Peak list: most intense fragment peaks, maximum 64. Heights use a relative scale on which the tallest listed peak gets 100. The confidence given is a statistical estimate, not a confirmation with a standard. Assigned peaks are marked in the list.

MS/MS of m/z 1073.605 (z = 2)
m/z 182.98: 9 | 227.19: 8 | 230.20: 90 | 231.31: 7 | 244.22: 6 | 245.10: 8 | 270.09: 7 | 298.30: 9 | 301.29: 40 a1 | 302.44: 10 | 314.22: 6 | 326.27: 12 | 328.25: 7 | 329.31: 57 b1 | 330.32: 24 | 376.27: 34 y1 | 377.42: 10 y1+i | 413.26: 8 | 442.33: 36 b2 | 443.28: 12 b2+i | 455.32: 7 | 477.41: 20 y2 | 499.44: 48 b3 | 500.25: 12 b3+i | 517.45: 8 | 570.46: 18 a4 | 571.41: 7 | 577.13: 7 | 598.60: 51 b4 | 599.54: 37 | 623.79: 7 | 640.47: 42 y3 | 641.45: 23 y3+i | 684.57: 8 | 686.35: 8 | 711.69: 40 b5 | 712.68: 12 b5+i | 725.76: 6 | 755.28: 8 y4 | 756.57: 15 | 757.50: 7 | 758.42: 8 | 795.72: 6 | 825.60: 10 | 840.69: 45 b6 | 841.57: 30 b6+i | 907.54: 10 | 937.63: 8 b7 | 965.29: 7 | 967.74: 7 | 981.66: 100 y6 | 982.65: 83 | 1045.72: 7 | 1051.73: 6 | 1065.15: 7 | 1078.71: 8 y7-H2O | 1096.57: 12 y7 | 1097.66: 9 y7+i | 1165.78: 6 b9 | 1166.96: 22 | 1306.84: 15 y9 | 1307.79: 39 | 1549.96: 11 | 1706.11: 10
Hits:
  [TMT6plex]-VIGVLEPLDPEDYTK[TMT6plex] - 0.99
PTMs: a TMT 6/10/11-plex tag on the N-terminus and a TMT 6/10/11-plex tag on K15 | Formula: C93[13C]8H162N18[15N]2O30 | Monoisotopic mass: 2145.1975 Da | Explained intensity: 55% | Bond coverage: 13 of 14 | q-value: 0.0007 | From protein: Elongation factor G, mitochondrial (GFM1, Q96RP9) | Protein's organism: Homo sapiens | Neutral mass: 2145.195 Da

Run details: Species of origin: Homo sapiens. Proteolytic enzyme: trypsin. Mass spectrometer: Orbitrap Fusion. Fragmentation method: HCD. Expect fragment mass errors of up to 0.5 m/z.